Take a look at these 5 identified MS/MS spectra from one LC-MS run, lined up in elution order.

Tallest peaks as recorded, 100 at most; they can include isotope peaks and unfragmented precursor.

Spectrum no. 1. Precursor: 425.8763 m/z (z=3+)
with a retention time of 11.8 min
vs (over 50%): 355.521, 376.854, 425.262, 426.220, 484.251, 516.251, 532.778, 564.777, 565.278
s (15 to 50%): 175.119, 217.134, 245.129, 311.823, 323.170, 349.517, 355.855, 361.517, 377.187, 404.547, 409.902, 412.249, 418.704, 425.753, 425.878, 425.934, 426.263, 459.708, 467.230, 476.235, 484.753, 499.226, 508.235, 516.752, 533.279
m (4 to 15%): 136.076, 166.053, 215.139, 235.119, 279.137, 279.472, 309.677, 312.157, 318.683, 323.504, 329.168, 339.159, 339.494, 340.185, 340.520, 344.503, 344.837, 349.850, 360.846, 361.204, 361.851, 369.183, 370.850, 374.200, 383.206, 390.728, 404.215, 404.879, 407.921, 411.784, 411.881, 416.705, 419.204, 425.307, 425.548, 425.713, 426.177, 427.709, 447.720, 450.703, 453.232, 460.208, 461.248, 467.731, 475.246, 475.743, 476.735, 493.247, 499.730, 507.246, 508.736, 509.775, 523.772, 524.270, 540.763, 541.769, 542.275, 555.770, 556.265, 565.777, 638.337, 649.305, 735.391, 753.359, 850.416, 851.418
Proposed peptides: {"FPHRSEKDM[+15.9949]L": "good, 90%"}
Peaks accounted for:
564.777: y9++
532.778: y9-CH4SO++
516.251: y8++
376.854: y9+++
484.251: y8-CH4SO++
565.278: y9++ iso1
377.187: y9+++ iso1
533.279: y9-CH4SO++ iso1
516.752: y8++ iso1
404.547: parent-CH4SO+++
484.753: y8-CH4SO++ iso1
425.878: parent+++
245.129: b2
217.134: a2
344.503: y8+++
555.770: y9-H2O++
404.879: parent-CH4SO+++ iso1
215.139: y2-CH4SO
279.137: y2
735.391: internal PHRSEK
344.837: y8+++ iso1
556.265: y9-NH3++
447.720: y7++
507.246: y8-H2O++
565.777: y9++ iso2

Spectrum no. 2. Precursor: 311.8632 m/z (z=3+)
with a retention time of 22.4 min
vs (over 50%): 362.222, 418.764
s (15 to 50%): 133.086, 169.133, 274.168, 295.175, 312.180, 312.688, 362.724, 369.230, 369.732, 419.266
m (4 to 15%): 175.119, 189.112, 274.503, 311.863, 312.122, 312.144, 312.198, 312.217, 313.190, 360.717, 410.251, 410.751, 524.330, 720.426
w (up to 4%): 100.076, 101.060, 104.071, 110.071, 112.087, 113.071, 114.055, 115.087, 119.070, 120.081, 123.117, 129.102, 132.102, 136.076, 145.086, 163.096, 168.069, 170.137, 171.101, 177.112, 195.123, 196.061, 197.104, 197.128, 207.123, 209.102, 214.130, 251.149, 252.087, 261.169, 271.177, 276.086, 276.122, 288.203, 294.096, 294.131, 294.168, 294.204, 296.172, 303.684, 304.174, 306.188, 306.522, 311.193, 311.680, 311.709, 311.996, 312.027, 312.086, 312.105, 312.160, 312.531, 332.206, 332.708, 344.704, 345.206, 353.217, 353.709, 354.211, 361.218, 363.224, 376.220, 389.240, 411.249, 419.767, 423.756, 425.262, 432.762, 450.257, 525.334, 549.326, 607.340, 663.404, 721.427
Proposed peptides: {"PVGRVHRL": "firm, 99%"}
Peaks accounted for:
418.764: y7++
419.266: y7++ iso1
369.230: y6++
169.133: a2
369.732: y6++ iso1
311.863: parent+++
410.251: b4
360.717: y6-NH3++
524.330: y4
720.426: y6-NH3
332.206: y5-NH3++
425.262: y3
419.767: y7++ iso2
294.168: internal HR
306.188: parent-NH3+++
112.087: immonium R-NH3
361.218: y6-NH3++ iso1
110.071: immonium H
271.177: y2-NH3
197.128: b2
288.203: y2
721.427: y6-NH3 iso1
450.257: internal GRVH
170.137: a2 iso1
525.334: y4 iso1
132.102: y1
306.522: parent-NH3+++ iso1
332.708: y5-NH3++ iso1
663.404: y5-NH3
214.130: internal GR

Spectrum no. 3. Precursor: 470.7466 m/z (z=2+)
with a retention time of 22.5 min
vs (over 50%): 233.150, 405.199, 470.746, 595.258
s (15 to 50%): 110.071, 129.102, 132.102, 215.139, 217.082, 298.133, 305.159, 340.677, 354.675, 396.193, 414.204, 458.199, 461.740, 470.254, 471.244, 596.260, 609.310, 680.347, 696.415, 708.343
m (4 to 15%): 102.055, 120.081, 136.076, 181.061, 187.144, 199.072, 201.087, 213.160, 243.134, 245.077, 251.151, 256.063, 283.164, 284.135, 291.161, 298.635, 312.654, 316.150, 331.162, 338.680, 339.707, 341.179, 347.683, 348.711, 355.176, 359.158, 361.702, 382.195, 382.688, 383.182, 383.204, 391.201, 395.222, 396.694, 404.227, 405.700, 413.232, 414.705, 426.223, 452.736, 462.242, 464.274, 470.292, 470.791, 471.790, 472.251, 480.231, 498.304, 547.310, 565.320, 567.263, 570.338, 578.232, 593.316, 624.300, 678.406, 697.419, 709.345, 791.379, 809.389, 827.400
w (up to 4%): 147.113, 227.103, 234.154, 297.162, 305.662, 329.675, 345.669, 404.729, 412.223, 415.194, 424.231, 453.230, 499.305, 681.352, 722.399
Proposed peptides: {"DEGRHLTL": "firm, 99%"}
Peaks accounted for:
595.258: b5
470.746: parent++
233.150: y2
405.199: b7++
708.343: b6
354.675: b6++
461.740: parent-H2O++
396.193: b7-H2O++
696.415: y6
217.082: a2
298.133: b5++
132.102: y1
215.139: y2-H2O
680.347: a6
471.244: parent++ iso1
110.071: immonium H
458.199: b4
596.260: b5 iso1
413.232: y7++
462.242: parent-H2O++ iso1
405.700: b7++ iso1
245.077: b2
404.227: y7-H2O++
709.345: b6 iso1
396.694: b7-H2O++ iso1
102.055: immonium E
355.176: b6++ iso1
348.711: y6++
567.263: a5
697.419: y6 iso1
809.389: b7
578.232: b5-NH3
791.379: b7-H2O
298.635: b5++ iso1
480.231: internal EGRH
339.707: y6-H2O++
678.406: y6-H2O
251.151: internal HL
464.274: internal GRHL
345.669: b6-H2O++
681.352: a6 iso1
234.154: y2 iso1
404.729: y7-H2O++ iso1

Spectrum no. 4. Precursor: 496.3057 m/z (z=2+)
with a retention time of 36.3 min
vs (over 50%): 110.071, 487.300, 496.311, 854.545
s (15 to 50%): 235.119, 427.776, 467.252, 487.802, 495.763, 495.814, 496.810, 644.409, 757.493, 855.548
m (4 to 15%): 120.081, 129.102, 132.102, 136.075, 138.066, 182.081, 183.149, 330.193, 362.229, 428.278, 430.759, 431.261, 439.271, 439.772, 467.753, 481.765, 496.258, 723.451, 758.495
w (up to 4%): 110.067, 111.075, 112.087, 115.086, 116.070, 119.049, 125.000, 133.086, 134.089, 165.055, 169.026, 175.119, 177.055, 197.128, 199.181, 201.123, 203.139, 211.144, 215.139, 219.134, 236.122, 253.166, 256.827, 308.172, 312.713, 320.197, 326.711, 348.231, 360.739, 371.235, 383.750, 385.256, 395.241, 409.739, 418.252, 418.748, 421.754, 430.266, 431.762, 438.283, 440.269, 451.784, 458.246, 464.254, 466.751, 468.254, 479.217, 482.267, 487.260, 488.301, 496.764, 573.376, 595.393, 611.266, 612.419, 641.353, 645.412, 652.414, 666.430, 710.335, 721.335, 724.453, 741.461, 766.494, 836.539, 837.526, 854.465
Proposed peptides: {"HPLARTLAL": "good, 90%", "HPLLVSGRL": "speculative, 5%"}
More than one sequence is compatible with the scan.
Peaks accounted for (first sequence):
110.071: immonium H
854.545: y8
487.300: parent-H2O++
757.493: y7
427.776: y8++
855.548: y8 iso1
487.802: parent-H2O++ iso1
235.119: b2
644.409: y6
132.102: y1
430.759: b8++
428.278: y8++ iso1
183.149: internal PL-CO
758.495: y7 iso1
431.261: b8++ iso1
330.193: b3-H2O
652.414: internal PLARTL
203.139: y2
645.412: y6 iso1
111.075: immonium H iso1
211.144: internal PL
215.139: internal TL
395.241: b7++
421.754: b8-H2O++
431.762: b8++ iso2
236.122: b2 iso1
573.376: y5
836.539: y8-H2O
438.283: internal PLAR
197.128: internal TL-H2O
837.526: y8-NH3
488.301: parent-H2O++ iso2
112.087: immonium R-NH3

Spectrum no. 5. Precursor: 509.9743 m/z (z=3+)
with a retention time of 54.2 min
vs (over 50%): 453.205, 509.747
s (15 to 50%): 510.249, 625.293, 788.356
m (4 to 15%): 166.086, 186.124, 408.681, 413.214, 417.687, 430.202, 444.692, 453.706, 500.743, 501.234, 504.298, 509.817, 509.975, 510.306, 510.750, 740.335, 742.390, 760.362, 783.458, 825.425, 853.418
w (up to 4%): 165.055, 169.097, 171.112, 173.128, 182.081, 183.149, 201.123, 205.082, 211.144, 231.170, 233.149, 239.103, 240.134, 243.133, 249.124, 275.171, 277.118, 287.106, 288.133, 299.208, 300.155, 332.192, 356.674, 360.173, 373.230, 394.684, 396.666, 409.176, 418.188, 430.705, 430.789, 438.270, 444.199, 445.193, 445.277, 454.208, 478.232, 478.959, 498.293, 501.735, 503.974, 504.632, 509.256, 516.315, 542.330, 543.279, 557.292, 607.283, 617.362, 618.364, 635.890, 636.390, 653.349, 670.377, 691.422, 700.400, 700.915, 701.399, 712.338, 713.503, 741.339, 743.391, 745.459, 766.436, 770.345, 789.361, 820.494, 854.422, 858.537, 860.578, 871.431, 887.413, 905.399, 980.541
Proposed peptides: {"KEGLELLKTAIGKAG": "good, 90%"}
Peaks accounted for:
509.975: parent+++
783.458: b7
504.298: parent-NH3+++
510.306: parent+++ iso1
635.890: y13++
617.362: y7
670.377: b6
700.400: y14++
503.974: parent-H2O+++
332.192: y4
618.364: y7 iso1
516.315: y6
240.134: b2-H2O
504.632: parent-NH3+++ iso1
498.293: b9-NH3++
557.292: b5
542.330: b10++
445.277: y5
653.349: b6-NH3
691.422: b13++
373.230: y8++
745.459: y8
858.537: y9
275.171: y3
636.390: y13++ iso1
766.436: b7-NH3

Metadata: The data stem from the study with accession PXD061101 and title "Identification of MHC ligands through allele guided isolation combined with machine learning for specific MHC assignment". The sample material stems from Homo sapiens. Protease: none. Spectra were recorded on Q Exactive using HCD fragmentation.